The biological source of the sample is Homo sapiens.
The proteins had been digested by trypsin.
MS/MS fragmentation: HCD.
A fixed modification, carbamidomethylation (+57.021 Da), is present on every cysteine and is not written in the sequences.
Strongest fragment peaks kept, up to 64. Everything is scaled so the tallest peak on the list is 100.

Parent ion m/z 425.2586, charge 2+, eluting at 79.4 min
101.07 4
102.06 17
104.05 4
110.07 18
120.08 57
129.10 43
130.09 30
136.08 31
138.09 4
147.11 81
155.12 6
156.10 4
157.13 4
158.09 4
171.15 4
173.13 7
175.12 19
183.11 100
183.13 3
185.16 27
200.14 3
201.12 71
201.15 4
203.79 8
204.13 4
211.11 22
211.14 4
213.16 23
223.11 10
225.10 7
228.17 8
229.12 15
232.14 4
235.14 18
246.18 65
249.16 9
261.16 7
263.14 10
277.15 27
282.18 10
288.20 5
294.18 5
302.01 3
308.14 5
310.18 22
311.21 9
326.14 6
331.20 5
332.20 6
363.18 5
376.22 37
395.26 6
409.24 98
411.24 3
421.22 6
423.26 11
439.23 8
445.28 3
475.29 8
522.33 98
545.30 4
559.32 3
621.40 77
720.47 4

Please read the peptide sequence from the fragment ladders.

Precursor record: m/z 425.2586 | charge 2+ | neutral mass 848.503 Da.

We read the y series from the C-terminus, starting from water plus a proton (19.018):
y1 147.11: +128.09 = K
y2 246.18: +99.07 = V
y3 409.24: +163.06 = Y
y4 522.33: +113.09 = L/I
y5 621.40: +99.07 = V
y6 720.47: +99.07 = V
MH+ - last y ion: 129.04 = E

We match the spectrum to EVVLYVK, calculated mass 848.501 Da. These steps cannot tell L from I.

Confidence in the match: confident, 99%
Peaks accounted for: y1 = 147.11 | y2 = 246.18 | y3 = 409.24 | y4 = 522.33 | y5 = 621.40 | y6 = 720.47 | b2 = 229.12 | y1-H2O = 129.10 | y1-NH3 = 130.09 | y2-H2O = 228.17 | b2-H2O = 211.11 | b3-H2O = 310.18 | b4-H2O = 423.26 | a1 = 102.06 | a2 = 201.12 | internal VL-CO = 185.16 | internal VL = 213.16 | internal YV-CO = 235.14 | internal LY-CO = 249.16 | internal YV = 263.14 | internal LY = 277.15 | internal VLY = 376.22 | internal VVLY = 475.29 | imm(Y) = 136.08